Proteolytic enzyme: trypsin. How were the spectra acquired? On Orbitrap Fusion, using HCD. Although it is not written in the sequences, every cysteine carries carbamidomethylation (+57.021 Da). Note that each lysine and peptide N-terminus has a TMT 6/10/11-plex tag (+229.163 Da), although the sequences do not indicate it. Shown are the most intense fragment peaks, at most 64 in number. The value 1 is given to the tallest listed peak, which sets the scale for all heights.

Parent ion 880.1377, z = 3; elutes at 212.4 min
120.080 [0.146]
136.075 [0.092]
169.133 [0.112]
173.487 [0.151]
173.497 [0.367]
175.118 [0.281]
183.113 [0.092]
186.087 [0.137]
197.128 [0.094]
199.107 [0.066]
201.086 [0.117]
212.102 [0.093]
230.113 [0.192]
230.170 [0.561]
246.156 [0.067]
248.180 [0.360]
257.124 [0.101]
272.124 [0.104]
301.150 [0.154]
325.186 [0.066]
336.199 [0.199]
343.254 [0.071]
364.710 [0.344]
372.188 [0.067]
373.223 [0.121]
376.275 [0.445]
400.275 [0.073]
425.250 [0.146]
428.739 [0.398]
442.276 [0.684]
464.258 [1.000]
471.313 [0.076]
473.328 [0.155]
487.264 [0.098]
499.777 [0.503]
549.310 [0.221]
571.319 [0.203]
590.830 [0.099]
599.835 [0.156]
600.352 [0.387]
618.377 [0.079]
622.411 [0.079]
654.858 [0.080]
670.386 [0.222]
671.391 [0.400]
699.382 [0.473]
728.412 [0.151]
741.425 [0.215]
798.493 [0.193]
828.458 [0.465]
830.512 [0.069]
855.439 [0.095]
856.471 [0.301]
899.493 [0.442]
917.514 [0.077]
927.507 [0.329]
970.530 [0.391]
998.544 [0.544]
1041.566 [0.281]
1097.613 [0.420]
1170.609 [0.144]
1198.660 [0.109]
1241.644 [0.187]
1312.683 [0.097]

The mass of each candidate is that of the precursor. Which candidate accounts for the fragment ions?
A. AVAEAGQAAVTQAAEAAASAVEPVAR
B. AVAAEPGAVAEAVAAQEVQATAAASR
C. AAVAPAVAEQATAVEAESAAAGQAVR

AVAEAGQAAVTQAAEAAASAVEPVAR, candidate A. Matching the b and y ions to the spectrum gives 23 for A, 4 for B and 2 for C.

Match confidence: almost certain
Ions assigned: 169.133 int PV-CO, 175.118 y1, 186.087 int GQ, 197.128 int PV, 201.086 int AE, 212.102 int TQ-H2O, 230.113 int TQ, 230.170 cleaved tag, 246.156 y2, 257.124 int AGQ, 272.124 int AEA, 301.150 int TQA, 372.188 int TQAA, 400.275 b2, 425.250 y4-NH3, 442.276 y4, 471.313 b3, 571.319 y5, 600.352 b4, 670.386 y6, 671.391 b5, 728.412 b6, 741.425 y7, 828.458 y8, 856.471 b7, 899.493 y9, 927.507 b8, 970.530 y10, 998.544 b9, 1041.566 y11, 1097.613 b10, 1170.609 y12, 1198.660 b11, 1241.644 y13, 1312.683 y14